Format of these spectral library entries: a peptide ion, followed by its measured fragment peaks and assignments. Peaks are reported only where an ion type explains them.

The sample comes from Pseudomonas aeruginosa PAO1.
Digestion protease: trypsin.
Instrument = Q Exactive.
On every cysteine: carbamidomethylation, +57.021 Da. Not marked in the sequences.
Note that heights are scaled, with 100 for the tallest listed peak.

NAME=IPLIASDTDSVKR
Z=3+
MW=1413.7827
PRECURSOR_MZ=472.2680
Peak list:
183.1489 | 100.0 [a2]
211.1439 | 92.5 [b2]
978.4847 | 83.0 [y9]
175.1187 | 68.6 [y1]
907.4448 | 50.8 [y8]
489.7480 | 41.9 [y9(2+)]
454.2289 | 39.6 [y8(2+)]
546.2861 | 39.0 [y10(2+)]
489.3140 | 35.0 [y4]
705.3890 | 31.0 [y6]
434.5735 | 29.3 [y12(3+)]
604.3398 | 29.2 [y5]
324.2264 | 20.0 [b3]
820.4105 | 19.5 [y7]
303.2137 | 19.1 [y2]
END
Confidence: very high, 99%

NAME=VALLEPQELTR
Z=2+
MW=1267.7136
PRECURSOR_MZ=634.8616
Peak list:
743.4009 | 100.0 [y6]
872.4467 | 47.3 [y7]
284.1960 | 33.2 [b3]
171.1126 | 32.3 [b2]
985.5300 | 27.2 [y8]
185.1280 | 16.7 [internal-AL]
372.2032 | 14.6 [y6(2+)]
157.1331 | 13.9 [internal-AL-28]
199.1802 | 9.4 [internal-LL-28]
227.1746 | 7.5 [internal-LL]
243.1315 | 6.6 [internal-LE]
1098.6207 | 6.4 [y9]
175.1188 | 6.3 [y1]
END
Confidence: very high, 99%